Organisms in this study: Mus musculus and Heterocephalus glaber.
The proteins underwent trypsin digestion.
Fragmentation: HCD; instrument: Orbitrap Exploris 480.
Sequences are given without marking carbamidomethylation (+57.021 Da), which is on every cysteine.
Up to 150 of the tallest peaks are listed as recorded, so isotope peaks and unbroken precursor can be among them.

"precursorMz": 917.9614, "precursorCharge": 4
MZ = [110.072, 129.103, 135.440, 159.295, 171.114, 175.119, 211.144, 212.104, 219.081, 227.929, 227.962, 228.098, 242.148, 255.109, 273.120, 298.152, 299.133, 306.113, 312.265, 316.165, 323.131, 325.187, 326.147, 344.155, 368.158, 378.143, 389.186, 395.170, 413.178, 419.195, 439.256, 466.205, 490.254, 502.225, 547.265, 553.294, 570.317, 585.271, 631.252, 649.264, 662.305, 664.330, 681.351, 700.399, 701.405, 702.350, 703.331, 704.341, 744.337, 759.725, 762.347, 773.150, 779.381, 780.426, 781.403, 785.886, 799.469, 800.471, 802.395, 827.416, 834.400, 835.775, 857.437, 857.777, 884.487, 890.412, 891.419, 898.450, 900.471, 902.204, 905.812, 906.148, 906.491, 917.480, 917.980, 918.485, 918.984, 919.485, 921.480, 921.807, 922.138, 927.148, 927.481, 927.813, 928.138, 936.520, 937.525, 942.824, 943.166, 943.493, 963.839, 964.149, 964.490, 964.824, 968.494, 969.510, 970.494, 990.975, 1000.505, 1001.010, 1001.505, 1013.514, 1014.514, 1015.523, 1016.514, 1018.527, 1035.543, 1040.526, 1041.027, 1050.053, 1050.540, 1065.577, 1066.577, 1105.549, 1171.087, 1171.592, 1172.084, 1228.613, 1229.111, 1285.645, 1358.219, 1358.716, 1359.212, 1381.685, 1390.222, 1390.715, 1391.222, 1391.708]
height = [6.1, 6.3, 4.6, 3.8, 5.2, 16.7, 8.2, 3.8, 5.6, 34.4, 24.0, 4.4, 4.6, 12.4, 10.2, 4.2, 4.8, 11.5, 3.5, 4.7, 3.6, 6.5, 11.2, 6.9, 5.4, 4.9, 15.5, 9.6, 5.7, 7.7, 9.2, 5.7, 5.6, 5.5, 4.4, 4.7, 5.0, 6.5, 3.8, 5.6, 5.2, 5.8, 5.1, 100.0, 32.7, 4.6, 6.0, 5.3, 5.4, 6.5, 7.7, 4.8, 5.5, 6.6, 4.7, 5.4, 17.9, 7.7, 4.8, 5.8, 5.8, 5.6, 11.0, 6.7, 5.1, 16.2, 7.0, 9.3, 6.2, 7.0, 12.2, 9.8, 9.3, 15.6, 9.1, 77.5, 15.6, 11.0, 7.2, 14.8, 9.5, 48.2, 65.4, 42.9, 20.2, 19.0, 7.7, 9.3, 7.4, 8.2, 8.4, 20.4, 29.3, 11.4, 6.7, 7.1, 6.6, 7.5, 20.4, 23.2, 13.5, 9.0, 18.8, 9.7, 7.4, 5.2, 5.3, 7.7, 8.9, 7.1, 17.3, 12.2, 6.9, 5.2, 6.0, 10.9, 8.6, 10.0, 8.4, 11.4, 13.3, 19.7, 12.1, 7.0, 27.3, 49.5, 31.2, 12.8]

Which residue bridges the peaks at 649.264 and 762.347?
For a gap of 113.083, the match is leucine or isoleucine (L/I), with residue mass 113.084.

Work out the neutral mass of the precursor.
By the relation M = (m/z − 1.00728) × 4, M is 3667.816 Da.

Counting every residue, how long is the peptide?
Peptide length = 34 residues.

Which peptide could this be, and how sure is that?
AGGSASAM[+15.9949]LQPLLDNQVGFKNM[+15.9949]QNVEHVPLSLDR
ID confidence: 0.99

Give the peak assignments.
y6 700.399 | y24+++ M+1 927.481 | y24++ M+1 1390.715 | y24+++ 927.148 | y24+++ M+2 927.813 | y6 M+1 701.405 | y24++ M+2 1391.222 | y24++ 1390.222 | y17++ M+1 1001.010 | y17++ 1000.505 | y24-CH4SO++ M+1 1358.716 | y8 936.520 | y7 799.469 | y1 175.119 | b10 890.412 | int(M[+15.9949]LQ) 389.186 | y17++ M+2 1001.505 | y24-CH4SO++ 1358.219 | b4-H2O 255.109 | y9 1065.577 | y24-CH4SO++ M+2 1359.212 | int(SAM[+15.9949]) 306.113 | b5-H2O 326.147 | y20++ M+1 1171.592 | b4 273.120 | y21++ 1228.613 | y15++ 898.450 | int(PLLD) 439.256 | y20++ M+2 1172.084 | y21++ M+1 1229.111 | int(PL) 211.144 | y8 M+1 937.525 | b9 762.347 | int(SAM[+15.9949]L) 419.195 | y7 M+1 800.471 | y18++ 1050.053 | b10 M+1 891.419 | y24-NH3++ 1381.685 | b5 344.155 | y9 M+1 1066.577 | imm. H 110.072 | y20++ 1171.087 | y14++ 834.400 | b6-H2O 413.178 | int(AM[+15.9949]) 219.081 | y4 490.254 | b8 649.264 | b7 502.225 | b9-H2O 744.337 | y19-NH3++ 1105.549 | int(LQ) 242.148 | b8-H2O 631.252

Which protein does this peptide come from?
Proteasome subunit beta (Psmb1, G5C7R9, Heterocephalus glaber), residues 164 to 197.

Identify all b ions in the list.
b4, b5, b7, b8, b9 and b10.

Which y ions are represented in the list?
y1, y4, y6, y7, y8, y9, y14, y15, y17, y18, y20, y21 and y24.

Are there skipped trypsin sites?
n = 1; after K20.